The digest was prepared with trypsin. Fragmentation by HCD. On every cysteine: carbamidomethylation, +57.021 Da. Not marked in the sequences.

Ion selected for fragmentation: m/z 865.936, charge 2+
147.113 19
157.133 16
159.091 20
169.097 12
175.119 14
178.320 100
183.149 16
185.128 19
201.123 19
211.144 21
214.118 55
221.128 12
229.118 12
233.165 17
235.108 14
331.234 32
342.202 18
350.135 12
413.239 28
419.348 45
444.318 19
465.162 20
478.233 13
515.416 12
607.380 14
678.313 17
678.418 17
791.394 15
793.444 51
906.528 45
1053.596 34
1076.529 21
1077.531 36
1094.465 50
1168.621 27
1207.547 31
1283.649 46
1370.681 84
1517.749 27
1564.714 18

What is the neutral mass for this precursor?
The m/z less the proton mass (1.00728), all multiplied by 2, is 1729.857 Da.

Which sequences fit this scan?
{"GGVFSDDFIDAYIALK": "almost certain, 99%"}

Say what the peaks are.
m/z 147.113: y1
m/z 201.123: internal-ID-CO
m/z 214.118: b3
m/z 229.118: internal-ID
m/z 235.108: internal-FS
m/z 331.234: y3
m/z 350.135: internal-FSD
m/z 444.318: y4
m/z 465.162: internal-FSDD
m/z 607.380: y5
m/z 678.418: y6
m/z 793.444: y7
m/z 906.528: y8
m/z 1053.596: y9
m/z 1168.621: y10
m/z 1283.649: y11
m/z 1370.681: y12
m/z 1517.749: y13
Further peaks fit a co-eluting peptide: AIAQVGTISANSDSSIGDIIAEAMEK (3+), giving b2 185.128, y4 478.233, y6 678.313, y7 791.394, y10 1076.529